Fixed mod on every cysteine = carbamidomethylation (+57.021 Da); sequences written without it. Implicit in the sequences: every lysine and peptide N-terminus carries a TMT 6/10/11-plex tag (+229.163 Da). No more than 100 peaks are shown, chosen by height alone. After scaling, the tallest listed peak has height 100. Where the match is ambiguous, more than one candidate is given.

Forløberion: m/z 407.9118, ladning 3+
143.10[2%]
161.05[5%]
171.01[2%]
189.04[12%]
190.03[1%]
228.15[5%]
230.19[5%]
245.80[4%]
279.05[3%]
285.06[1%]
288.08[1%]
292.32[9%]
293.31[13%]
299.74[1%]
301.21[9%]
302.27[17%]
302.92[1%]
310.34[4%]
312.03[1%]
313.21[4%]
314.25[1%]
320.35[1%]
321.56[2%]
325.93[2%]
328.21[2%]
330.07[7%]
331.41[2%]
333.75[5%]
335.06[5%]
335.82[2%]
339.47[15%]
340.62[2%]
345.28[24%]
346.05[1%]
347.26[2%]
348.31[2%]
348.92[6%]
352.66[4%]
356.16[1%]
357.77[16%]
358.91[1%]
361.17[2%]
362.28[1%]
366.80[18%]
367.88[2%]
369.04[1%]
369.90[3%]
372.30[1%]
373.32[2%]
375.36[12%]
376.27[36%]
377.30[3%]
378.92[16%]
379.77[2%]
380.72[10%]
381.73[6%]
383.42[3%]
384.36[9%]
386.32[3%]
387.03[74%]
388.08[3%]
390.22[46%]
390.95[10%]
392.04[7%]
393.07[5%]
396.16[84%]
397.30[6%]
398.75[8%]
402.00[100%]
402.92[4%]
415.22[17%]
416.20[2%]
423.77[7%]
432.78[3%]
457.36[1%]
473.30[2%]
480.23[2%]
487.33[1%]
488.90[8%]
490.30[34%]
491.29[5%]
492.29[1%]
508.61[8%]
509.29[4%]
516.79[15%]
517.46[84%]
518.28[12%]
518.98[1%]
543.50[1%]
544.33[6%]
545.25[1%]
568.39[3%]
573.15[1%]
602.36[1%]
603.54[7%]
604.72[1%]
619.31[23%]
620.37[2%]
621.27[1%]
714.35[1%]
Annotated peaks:
ion	m/z
b4-H2O^2+	301.21
y3^2+	302.27
b5-H2O^2+	357.77
b5^2+	366.80
y1	376.27
y1 isotope	377.30
y5^2+	396.16
precursor-H2O^3+	402.00
y2	490.30
y2 isotope	491.29
y3	603.54
y3 isotope	604.72
b4	619.31
b4 isotope	620.37
Likeliest peptide: SNSTLNK
Confidence: good
Mods: only the fixed ones; Theoretical neutral mass: 1220.7130 Da; Explained intensity: 38%; Cleavages seen: 4 of 6; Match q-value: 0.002; Observed mass: 1220.714 Da; Order not fixed by the main ion series: S1-N2, S3-T4

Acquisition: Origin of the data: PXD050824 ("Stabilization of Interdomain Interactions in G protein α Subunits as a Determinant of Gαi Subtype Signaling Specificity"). This one is from Homo sapiens. Digestion enzyme: trypsin. MS instrument: Orbitrap Fusion | fragmentation: CID. Fragment m/z values are accurate only to about 0.5.